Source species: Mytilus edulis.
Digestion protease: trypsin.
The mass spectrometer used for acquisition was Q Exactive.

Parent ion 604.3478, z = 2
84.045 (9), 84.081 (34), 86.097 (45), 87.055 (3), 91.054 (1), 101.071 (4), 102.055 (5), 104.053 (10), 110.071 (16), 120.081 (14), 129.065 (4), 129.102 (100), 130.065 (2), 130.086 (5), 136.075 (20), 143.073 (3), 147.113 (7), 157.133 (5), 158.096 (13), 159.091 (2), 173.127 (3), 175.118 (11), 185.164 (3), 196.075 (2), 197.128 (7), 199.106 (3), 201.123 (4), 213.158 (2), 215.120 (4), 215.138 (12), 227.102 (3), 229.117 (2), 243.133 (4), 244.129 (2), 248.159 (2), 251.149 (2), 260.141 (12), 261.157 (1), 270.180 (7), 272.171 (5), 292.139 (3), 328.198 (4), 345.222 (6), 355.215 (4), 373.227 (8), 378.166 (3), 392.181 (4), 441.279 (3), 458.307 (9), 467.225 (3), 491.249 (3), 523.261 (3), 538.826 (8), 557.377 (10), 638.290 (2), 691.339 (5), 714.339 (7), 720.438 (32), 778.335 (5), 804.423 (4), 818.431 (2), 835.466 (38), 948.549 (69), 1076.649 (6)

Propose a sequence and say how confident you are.
* MKLDYVLGLR (99%)

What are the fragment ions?
175.118 (y1) | 345.222 (y3) | 458.307 (y4) | 557.377 (y5) | 720.438 (y6) | 835.466 (y7) | 948.549 (y8) | 1076.649 (y9) | 538.826 (y9^2) | 260.141 (b2) | 373.227 (b3) | 328.198 (y3-17) | 441.279 (y4-17) | 818.431 (y7-17) | 355.215 (b3-18) | 185.164 (internal-VL-28) | 201.123 (internal-LD-28) | 213.158 (internal-VL) | 229.117 (internal-LD) | 270.180 (internal-VLG) | 378.166 (internal-DYV) | 392.181 (internal-LDY) | 491.249 (internal-LDYV) | 84.081 (K-17 immonium) | 86.097 (L/I immonium) | 104.053 (M immonium) | 136.075 (Y immonium)

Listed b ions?
b2 and b3.

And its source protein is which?
Small ribosomal subunit protein uS4 (MEDL_9876, A0A8S3QJT6), residues 540 to 549 (not unique: other genes encoding it, 1).